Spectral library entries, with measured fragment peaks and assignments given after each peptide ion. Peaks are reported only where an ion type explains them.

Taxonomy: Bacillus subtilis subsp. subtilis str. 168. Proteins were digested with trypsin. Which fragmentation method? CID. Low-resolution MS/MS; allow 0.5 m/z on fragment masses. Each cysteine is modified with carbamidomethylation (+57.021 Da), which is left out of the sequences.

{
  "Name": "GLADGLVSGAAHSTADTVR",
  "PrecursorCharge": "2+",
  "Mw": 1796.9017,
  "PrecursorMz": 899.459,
  "ions": [[357.15,88,"b4"],[375.28,125,"y3"],[490.32,101,"y4"],[527.34,82,"b6"],[561.44,119,"y5"],[587.09,109,"y12^2+"],[598.40,67,"a7"],[608.47,85,"b7-18"],[626.46,70,"b7"],[636.53,133,"y13^2+"],[662.47,113,"y6"],[693.17,99,"y14^2+"],[721.60,589,"y15^2+"],[749.45,461,"y7"],[750.49,81,"y7 isotope"],[779.05,213,"y16^2+"],[814.78,195,"y17^2+"],[823.56,90,"b10-18"],[869.65,79,"y8-17"],[886.54,561,"y8"],[887.60,74,"y8 isotope"],[890.48,236,"prec-18^2+"],[957.57,465,"y9"],[958.60,105,"y9 isotope"],[1028.66,175,"y10"],[1049.67,237,"b12"],[1050.77,94,"b12 isotope"],[1085.62,476,"y11"],[1086.61,187,"y11 isotope"],[1136.68,88,"b13"],[1172.65,1000,"y12"],[1173.58,364,"y12 isotope"],[1237.65,63,"b14"],[1271.80,468,"y13"],[1272.86,105,"y13 isotope"],[1423.89,312,"b16"],[1441.94,63,"y15"]]
}
Certainty: near certain